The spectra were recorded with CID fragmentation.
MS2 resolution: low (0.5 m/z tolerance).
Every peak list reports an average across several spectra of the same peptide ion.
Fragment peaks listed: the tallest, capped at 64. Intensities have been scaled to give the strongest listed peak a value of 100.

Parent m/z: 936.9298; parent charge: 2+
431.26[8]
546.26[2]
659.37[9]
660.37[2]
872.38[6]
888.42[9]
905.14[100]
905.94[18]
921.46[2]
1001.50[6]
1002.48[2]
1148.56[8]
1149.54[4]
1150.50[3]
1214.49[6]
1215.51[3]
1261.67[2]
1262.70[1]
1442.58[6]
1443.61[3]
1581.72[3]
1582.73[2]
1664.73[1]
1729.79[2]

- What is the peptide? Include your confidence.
  [iTRAQ4plex]-M[Oxidation]C[Carbamidomethyl]C[Carbamidomethyl]LFINDLDAGAGR (99%)

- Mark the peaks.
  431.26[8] y(5)
546.26[2] y(6)
659.37[9] y(7)
660.37[2] y(7) M+1
872.38[6] b(5)
888.42[9] y(9)
905.14[100] n/a
905.94[18] n/a
921.46[2] n/a
1001.50[6] y(10)
1002.48[2] y(10) M+1
1148.56[8] y(11)
1149.54[4] y(11) M+1
1150.50[3] n/a
1214.49[6] b(8)
1215.51[3] b(8) M+1
1261.67[2] y(12)
1262.70[1] y(12) M+1
1442.58[6] b(10)
1443.61[3] b(10) M+1
1581.72[3] y(14)
1582.73[2] y(14) M+1
1664.73[1] n/a
1729.79[2] n/a

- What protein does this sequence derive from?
  Ribulose bisphosphate carboxylase/oxygenase activase, chloroplastic (RCA, P10896), residues 222 to 236.

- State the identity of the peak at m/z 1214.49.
  m/z: 1214.49 | Ion: b(8) | Description: the first 8 residues (MCCLFIND), charge 1+